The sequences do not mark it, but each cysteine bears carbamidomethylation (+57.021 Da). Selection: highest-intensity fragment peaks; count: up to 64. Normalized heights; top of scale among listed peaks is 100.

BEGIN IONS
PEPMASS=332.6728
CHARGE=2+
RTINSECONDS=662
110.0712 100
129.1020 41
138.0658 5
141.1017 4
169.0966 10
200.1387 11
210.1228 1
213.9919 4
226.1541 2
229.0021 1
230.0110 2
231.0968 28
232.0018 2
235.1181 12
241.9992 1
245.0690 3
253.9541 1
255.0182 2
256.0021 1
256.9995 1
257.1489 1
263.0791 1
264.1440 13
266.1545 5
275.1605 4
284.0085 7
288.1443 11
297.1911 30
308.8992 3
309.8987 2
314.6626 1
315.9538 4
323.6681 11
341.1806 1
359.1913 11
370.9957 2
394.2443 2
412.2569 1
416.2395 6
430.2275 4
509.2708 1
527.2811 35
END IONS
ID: HPAKPD (prob. 99%)
Mods: none
Elemental formula: C29H45N9O9
Precursor mass error: -4.5 ppm
Source protein: Histone-binding protein RBBP7 (RBBP7, Q16576)
Location: 156-161
Order not fixed by the main ion series: none
Assignments: 110.0712 imm H; 141.1017 int PA-CO; 169.0966 int PA; 200.1387 int AK; 226.1541 int KP; 231.0968 y2; 235.1181 b2; 257.1489 b5-H2O 2+; 264.1440 y5 2+; 266.1545 b5 2+; 288.1443 b3-H2O; 297.1911 int PAK; 323.6681 precursor-H2O 2+; 341.1806 y3-H2O; 359.1913 y3; 394.2443 int PAKP; 416.2395 b4-H2O; 430.2275 y4; 509.2708 y5-H2O; 527.2811 y5

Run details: The material is from Homo sapiens. The peptide ions were fragmented by HCD.